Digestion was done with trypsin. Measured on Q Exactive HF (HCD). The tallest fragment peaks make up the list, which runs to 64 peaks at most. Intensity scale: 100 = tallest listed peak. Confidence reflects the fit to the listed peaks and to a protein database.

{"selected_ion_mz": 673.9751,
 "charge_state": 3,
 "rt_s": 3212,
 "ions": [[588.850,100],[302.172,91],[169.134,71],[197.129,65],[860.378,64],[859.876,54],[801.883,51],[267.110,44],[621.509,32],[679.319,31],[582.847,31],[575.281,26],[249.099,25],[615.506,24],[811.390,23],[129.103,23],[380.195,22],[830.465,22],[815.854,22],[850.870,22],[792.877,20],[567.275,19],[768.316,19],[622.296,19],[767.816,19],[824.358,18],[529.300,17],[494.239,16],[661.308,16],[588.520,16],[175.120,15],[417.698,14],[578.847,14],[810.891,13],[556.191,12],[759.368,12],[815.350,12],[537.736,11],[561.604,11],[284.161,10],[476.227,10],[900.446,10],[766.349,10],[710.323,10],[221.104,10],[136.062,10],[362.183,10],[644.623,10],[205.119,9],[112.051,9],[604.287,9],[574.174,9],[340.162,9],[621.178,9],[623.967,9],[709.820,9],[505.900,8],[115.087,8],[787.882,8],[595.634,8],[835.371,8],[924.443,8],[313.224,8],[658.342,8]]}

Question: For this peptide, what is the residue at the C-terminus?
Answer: S, serine.

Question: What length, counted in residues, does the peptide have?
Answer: 18 residues long.

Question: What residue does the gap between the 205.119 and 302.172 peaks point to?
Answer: That is a gap of 97.053, so it matches proline (P) (residue mass 97.053).

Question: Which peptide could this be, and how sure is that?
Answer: EHLNQGSS[Phospho]QETDKLAPVS
Confidence in the match: very likely
Next best: EHLNQGS[Phospho]SQETDKLAPVS [long shot]
Positional isomers that this scan does not fully resolve.

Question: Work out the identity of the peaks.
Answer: 205.119 -> y2 | 302.172 -> y3 | 830.465 -> y8 | 267.110 -> b2 | 380.195 -> b3 | 494.239 -> b4 | 622.296 -> b5 | 679.319 -> b6 | 340.162 -> b6++ | 766.349 -> b7 | 767.816 -> b13++ | 824.358 -> b14++ | 859.876 -> b15++ | 284.161 -> y3-H2O | 249.099 -> b2-H2O | 362.183 -> b3-H2O | 476.227 -> b4-H2O | 604.287 -> b5-H2O | 661.308 -> b6-H2O | 835.371 -> b8-H3PO4 | 815.350 -> b14-H2O++ | 810.891 -> b15-H3PO4++ | 850.870 -> b15-H2O++ | 313.224 -> internal KLA | 768.316 -> b13++ isotope | 811.390 -> b15-H3PO4++ isotope | 815.854 -> b14-H2O++ isotope | 860.378 -> b15++ isotope

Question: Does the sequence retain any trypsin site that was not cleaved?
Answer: The missed-cleavage count is 1, with no cut after K13.